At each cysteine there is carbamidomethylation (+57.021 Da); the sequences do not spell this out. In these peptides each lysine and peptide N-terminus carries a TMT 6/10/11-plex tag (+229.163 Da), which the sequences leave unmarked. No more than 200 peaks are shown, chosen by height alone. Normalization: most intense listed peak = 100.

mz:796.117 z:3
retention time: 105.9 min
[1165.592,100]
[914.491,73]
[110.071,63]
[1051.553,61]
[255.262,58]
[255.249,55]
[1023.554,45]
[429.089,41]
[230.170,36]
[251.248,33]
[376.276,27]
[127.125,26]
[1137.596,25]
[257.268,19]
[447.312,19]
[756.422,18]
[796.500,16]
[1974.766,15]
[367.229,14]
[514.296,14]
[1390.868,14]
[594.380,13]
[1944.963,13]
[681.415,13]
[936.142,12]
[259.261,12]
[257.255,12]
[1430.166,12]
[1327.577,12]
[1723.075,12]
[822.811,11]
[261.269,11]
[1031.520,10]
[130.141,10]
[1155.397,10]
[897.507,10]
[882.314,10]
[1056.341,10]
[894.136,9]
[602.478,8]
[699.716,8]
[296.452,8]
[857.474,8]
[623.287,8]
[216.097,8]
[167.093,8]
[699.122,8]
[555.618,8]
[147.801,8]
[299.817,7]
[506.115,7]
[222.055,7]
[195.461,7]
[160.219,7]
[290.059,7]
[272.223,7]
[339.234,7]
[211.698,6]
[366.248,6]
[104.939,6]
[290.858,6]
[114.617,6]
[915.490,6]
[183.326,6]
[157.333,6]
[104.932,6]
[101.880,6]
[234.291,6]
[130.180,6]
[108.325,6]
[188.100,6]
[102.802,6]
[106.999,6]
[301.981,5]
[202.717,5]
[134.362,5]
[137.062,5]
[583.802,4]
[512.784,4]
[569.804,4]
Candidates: {"HFIETGHNIVLSQSFAK": "99%"}
Mods: only the fixed ones | Intensity explained: 47% | Bonds covered: 11 of 16 | Protein's organism: Cyprinodon variegatus | Stretches of unproven order: I3-E4, I9-Q13
Fragment matches: 110.07 is immonium H | 127.13 is tag reporter | 130.14 is tag reporter | 230.17 is whole tag | 339.23 is a1 | 367.23 is b1 | 376.28 is y1 | 447.31 is y2 | 514.30 is b2 | 594.38 is y3 | 681.42 is y4 | 756.42 is b4 | 857.47 is b5 | 914.49 is b6 | 915.49 is b6 iso1 | 1023.55 is a7 | 1051.55 is b7 | 1137.60 is a8 | 1165.59 is b8

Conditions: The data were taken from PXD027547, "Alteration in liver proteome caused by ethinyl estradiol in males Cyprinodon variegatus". The sample material stems from Cyprinodon variegatus. The study asks how the synthetic estrogen ethinyl estradiol changes the liver proteome of adult male sheepshead minnow. Fish were exposed to 100 ng/L ethinyl estradiol or a DMSO solvent control for 7 days. Five pools per treatment, each of three fish, were labelled in one TMT10-plex set and split into 8 fractions. Experimental condition: run type: fraction series; material: liver; sex: male; TMT mix: 5 ethinyl estradiol 100 ng/L pools and 5 solvent control (DMSO) pools; time: 7 days exposure. Peptides were generated by digestion with trypsin. Tandem mass spectra were obtained on LTQ Orbitrap Elite.